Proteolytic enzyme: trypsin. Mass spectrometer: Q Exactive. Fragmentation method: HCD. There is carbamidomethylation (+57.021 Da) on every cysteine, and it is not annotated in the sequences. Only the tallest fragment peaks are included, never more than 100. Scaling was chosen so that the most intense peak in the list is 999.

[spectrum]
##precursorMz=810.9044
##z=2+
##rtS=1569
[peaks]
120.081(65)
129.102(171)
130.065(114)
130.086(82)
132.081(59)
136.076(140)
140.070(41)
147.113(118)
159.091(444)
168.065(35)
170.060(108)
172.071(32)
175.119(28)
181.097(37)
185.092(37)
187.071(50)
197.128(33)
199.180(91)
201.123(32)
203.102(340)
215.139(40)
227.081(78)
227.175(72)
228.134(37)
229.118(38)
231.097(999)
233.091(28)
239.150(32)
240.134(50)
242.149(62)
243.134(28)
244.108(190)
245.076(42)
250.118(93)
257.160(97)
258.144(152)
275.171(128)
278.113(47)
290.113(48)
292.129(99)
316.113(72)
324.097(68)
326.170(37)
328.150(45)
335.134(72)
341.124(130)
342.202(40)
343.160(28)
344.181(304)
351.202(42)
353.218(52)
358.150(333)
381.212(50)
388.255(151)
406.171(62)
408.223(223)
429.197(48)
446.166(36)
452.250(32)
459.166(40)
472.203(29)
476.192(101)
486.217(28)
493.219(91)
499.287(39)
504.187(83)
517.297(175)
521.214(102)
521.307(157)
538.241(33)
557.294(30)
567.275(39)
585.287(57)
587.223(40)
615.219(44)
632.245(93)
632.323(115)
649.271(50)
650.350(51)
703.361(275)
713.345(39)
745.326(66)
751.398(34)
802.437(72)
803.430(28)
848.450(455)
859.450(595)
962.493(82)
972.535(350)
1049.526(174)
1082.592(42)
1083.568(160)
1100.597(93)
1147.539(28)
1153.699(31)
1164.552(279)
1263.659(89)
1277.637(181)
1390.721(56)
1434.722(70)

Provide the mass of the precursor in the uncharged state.
With 1.00728 as the proton mass, (m/z − 1.00728) × 2 = 1619.794 Da.

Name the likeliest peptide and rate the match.
WGNYQLGVADELQK
Reliability: 0.99
Alternative assignments: none close

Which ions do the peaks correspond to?
129.102 is y1-H2O, 130.086 is y1-NH3, 136.076 is imm(Y), 147.113 is y1, 159.091 is imm(W), 172.071 is int. GN, 187.071 is int. AD, 215.139 is int. EL-CO, 228.134 is int. GVA, 242.149 is int. QL, 243.134 is int. EL, 244.108 is b2, 245.076 is int. DE, 250.118 is int. NY-CO, 257.160 is y2-H2O, 258.144 is y2-NH3, 275.171 is y2, 278.113 is int. NY, 292.129 is int. YQ, 316.113 is int. ADE, 335.134 is int. GNY, 341.124 is b3-NH3, 343.160 is int. GVAD, 358.150 is b3, 388.255 is y3, 406.171 is int. NYQ, 429.197 is int. ADEL, 486.217 is int. DELQ, 493.219 is a4, 499.287 is y4-H2O, 504.187 is b4-NH3, 517.297 is y4, 521.214 is b4, 632.245 is b5-NH3, 632.323 is y5, 649.271 is b5, 703.361 is y6, 745.326 is b6-NH3, 859.450 is y8, 972.535 is y9, 1082.592 is y10-H2O, 1083.568 is y10-NH3, 1100.597 is y10, 1263.659 is y11, 1434.722 is y13
Looks chimeric with: TEILDSNPTEIGGFK (2+, m/z 810.91): 231.097 is b2, 344.181 is b3, 351.202 is y3, 408.223 is y4, 521.307 is y5, 650.350 is y6, 751.398 is y7, 848.450 is y8, 962.493 is y9, 1049.526 is y10, 1164.552 is y11, 1277.637 is y12, 1390.721 is y13